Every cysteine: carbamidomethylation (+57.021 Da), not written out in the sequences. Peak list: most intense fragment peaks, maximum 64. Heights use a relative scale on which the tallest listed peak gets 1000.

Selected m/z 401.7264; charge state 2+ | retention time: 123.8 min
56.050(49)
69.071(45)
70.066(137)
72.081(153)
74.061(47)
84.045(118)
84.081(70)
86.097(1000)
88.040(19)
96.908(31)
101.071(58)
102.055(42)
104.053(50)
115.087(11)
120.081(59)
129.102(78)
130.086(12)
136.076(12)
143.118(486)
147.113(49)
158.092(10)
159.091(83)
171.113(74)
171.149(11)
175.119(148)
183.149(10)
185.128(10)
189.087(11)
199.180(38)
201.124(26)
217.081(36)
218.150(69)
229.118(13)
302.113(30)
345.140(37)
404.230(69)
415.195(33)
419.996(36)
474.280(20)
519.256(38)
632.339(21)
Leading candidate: GLIDWAK
Probability correct: 0.98
Elemental formula: C38H59N9O10; Calculated monoisotopic mass: 801.4385 Da; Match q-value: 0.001
Marked peaks:
56.050(49) [?]
69.071(45) [?]
70.066(137) [?]
72.081(153) [?]
74.061(47) [?]
84.045(118) [?]
84.081(70) [immonium K-17]
86.097(1000) [immonium L/I]
88.040(19) [immonium D]
96.908(31) [?]
101.071(58) [?]
102.055(42) [?]
104.053(50) [?]
115.087(11) [?]
120.081(59) [?]
129.102(78) [y1-18]
130.086(12) [y1-17]
136.076(12) [?]
143.118(486) [a2]
147.113(49) [y1]
158.092(10) [?]
159.091(83) [immonium W]
171.113(74) [b2]
171.149(11) [?]
175.119(148) [?]
183.149(10) [?]
185.128(10) [?]
189.087(11) [?]
199.180(38) [?]
201.124(26) [y2-17]
217.081(36) [?]
218.150(69) [y2]
229.118(13) [internal-ID]
302.113(30) [internal-DW]
345.140(37) [?]
404.230(69) [y3]
415.195(33) [internal-IDW]
419.996(36) [?]
474.280(20) [?]
519.256(38) [y4]
632.339(21) [y5]

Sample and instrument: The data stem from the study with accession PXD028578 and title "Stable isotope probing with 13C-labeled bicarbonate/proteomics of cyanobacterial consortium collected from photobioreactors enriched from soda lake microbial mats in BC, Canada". Cell pellets lysed in SDT buffer with bead beating and heating; FASP tryptic digestion; nanoLC on 50 cm PepMap C18 column, 260 min gradient, Q Exactive Plus Orbitrap; 13C/12C of peptides by Calis-p. Sample conditions: organism: cyanobacterial consortium (Candidatus Phormidium alkaliphilum with heterotrophic bacteria); material: cell pellet; treatment: 13C-bicarbonate (2% 13C); setting: stirred photobioreactor, 16:8 h light:dark. Proteins were digested with trypsin. The fragments were produced by HCD.